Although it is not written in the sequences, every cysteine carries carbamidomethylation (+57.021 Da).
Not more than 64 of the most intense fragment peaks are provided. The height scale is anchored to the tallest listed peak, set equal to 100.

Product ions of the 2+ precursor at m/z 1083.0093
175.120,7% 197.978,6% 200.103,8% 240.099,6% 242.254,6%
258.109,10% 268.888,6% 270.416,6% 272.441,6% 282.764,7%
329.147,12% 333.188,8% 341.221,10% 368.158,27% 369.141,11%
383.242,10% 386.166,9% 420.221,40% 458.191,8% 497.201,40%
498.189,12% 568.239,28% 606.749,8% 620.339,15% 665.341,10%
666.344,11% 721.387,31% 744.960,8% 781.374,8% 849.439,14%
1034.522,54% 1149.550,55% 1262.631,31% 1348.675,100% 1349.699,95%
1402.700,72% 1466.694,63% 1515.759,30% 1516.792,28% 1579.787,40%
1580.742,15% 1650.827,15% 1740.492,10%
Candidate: EGAQEALGM(ox)LDNAQTSISGTR (99%)
Mods: oxidation on M9
Elemental formula: C86H145N27O36S
Error: -1.2 ppm
Bond coverage: 14 of 20
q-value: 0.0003
From protein: Flagellin (fliC5, Q6H8R3)
Taxon: Bdellovibrio bacteriovorus
Stretches of unproven order: E1-A3, G8-M9, N12-A13, S16-I17, G19-T20
What each peak is: 1402.700 (y(14)-CH4SO), 1466.694 (y(14)), 1149.550 (y(11)), 1034.522 (y(10)), 497.201 (b(5)-H2O), 1579.787 (y(15)), 420.221 (y(4)), 1262.631 (y(12)), 721.387 (y(7)), 568.239 (b(6)-H2O), 368.158 (b(4)-H2O), 1650.827 (y(16)), 620.339 (y(6)), 849.439 (y(8)), 329.147 (int. AQE), 498.189 (b(5)-NH3), 369.141 (b(4)-NH3), 258.109 (b(3)), 386.166 (b(4)), 200.103 (int. AQ), 333.188 (y(3)), 175.120 (y(1)), 240.099 (b(3)-H2O)

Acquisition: The sample: organism: Bdellovibrio bacteriovorus; material: cells; extract: whole cell extract; method: Q Exactive, HCD, 120 min gradient. Protease used: trypsin. For these spectra the fragmentation method was HCD.